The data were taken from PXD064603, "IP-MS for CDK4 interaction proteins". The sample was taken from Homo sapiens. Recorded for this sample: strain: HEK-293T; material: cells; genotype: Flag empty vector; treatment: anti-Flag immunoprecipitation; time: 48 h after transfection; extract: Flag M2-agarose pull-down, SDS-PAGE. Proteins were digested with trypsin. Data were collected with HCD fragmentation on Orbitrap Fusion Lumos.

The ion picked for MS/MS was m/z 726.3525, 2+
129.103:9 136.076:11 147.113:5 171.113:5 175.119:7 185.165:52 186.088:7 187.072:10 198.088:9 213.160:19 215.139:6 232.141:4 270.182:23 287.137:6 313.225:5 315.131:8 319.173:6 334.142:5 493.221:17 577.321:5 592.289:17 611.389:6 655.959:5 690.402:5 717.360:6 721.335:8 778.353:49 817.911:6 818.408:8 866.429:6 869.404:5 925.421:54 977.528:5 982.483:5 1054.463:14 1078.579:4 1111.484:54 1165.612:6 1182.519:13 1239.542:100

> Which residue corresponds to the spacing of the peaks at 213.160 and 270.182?
Observed difference: 57.022. Matching residue: glycine (G). Residue mass: 57.021.

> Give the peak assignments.
1239.542 y12, 1111.484 y10, 925.421 y8, 185.165 a2, 778.353 y7, 270.182 b3, 213.160 b2, 592.289 y5, 493.221 y4, 1054.463 y9, 1182.519 y11, 187.072 internal GE, 721.335 y6, 315.131 internal GAGE, 175.119 y1, 186.088 internal GAG, 319.173 y3, 171.113 internal IG, 334.142 internal GEF, 232.141 y2

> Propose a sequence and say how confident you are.
VIGAGEFGEVC[Propionamide]SGR
Reliability: 0.90
Alternatives: none in contention

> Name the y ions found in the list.
y1, y2, y3, y4, y5, y6, y7, y8, y9, y10, y11 and y12.

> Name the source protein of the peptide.
Ephrin type-A receptor 6 (EPHA6, Q9UF33), residues 636 to 649; the same sequence is also encoded elsewhere (other genes: 2).

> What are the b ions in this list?
b2 and b3.

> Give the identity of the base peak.
For m/z 1239.542, the assignment is y12: the last 12 residues (GAGEFGEVCSGR), charge 1+.